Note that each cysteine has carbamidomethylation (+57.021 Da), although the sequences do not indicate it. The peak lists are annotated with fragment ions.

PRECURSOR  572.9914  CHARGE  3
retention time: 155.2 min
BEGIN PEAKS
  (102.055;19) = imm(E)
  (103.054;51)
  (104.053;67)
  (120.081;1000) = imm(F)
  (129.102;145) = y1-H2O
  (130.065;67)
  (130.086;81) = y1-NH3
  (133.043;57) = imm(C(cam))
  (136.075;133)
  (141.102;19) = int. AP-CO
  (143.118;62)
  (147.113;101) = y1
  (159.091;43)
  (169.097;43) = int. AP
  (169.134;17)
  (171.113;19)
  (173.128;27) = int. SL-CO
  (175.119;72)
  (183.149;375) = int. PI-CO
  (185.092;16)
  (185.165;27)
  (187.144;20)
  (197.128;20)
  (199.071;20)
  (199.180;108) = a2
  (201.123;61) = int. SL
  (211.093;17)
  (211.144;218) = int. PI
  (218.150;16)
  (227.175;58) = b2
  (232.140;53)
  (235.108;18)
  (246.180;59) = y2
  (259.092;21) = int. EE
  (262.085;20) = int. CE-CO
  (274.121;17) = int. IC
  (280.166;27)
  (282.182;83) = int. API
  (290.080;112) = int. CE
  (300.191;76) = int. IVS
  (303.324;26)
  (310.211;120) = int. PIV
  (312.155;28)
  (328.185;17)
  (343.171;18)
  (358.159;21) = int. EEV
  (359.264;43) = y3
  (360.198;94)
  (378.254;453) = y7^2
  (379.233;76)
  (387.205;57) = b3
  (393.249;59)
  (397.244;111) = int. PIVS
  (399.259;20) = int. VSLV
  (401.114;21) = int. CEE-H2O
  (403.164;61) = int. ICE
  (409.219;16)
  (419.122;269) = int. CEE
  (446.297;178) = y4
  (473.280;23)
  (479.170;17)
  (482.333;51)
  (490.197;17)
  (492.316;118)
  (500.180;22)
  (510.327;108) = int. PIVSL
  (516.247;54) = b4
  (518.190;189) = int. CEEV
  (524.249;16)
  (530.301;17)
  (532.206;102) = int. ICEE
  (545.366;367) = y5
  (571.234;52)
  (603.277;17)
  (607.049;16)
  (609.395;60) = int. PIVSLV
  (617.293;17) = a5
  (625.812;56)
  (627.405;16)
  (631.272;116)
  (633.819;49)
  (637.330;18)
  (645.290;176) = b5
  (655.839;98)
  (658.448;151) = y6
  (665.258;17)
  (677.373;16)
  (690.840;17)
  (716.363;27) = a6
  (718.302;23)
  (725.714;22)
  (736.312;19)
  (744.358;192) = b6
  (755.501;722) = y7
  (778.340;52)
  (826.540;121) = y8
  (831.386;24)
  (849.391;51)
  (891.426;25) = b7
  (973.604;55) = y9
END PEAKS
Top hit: IICEEVFAPIVSLVK (secure, 99%)
Chemical formula: C80H133N17O22S
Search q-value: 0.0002
Neutral mass: 1715.952 Da

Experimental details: Sample details: organism: microbial mat metagenome (Epsilon- and Gammaproteobacteria); material: filamentous microbial biofilm; setting: shallow-water marine gas vent, about 3 m depth; extract: total protein, Laemmli buffer and urea, in-gel trypsin digest; method: label-free nanoLC-MS/MS, C18, Q Exactive HF, data-dependent acquisition. Protease: trypsin.